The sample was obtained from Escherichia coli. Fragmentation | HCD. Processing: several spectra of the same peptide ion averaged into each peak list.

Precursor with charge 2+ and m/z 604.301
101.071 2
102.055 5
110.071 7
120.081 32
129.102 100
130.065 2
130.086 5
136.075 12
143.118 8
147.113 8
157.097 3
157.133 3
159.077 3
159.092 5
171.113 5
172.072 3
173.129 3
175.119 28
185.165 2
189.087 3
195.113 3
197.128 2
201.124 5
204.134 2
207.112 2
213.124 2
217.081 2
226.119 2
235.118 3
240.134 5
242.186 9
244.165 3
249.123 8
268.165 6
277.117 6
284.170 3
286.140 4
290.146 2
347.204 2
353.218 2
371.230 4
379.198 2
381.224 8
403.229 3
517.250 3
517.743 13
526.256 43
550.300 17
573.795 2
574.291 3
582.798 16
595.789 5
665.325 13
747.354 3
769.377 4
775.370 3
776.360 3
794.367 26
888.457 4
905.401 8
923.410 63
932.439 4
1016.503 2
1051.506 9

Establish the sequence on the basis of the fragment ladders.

A neutral mass of 1206.587 Da follows from the precursor at m/z 604.301 with charge 2+.

y series | from C-terminus | start H2O + H+ (19.018):
y1 175.119: +156.101 = R
y2 290.146: +115.027 = D
y3 403.229: +113.083 = L/I
y4 550.300: +147.071 = F
y5 665.325: +115.025 = D
y6 794.367: +129.042 = E
y7 923.410: +129.043 = E
y8 1051.506: +128.096 = K
Interval from the last y ion to the full peptide (MH+): 156.09 = maybe R, or G + V; order not shown

Putting the steps together: <156.09>KEEDFLDR. This is not a full sequence. Each L may be isoleucine.

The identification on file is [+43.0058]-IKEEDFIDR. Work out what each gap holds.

156.09: [+43.0058]-I, 156.090 by calculation
Calculated mass 1206.588 Da; observed 1206.587 Da.

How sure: 99%
Labelled peaks: immonium E (102.055), immonium F (120.081), a1 (129.102), b1 (157.097), y1 (175.119), b2-NH3 (268.165), y2 (290.146), y3 (403.229), b8^2+ (517.250), y8-NH3^2+ (517.743), y8^2+ (526.256), y4 (550.300), parent-NH3^2+ (595.789), y5 (665.325), y6-H2O (776.360), y6 (794.367), y7-H2O (905.401), y7 (923.410), y8 (1051.506)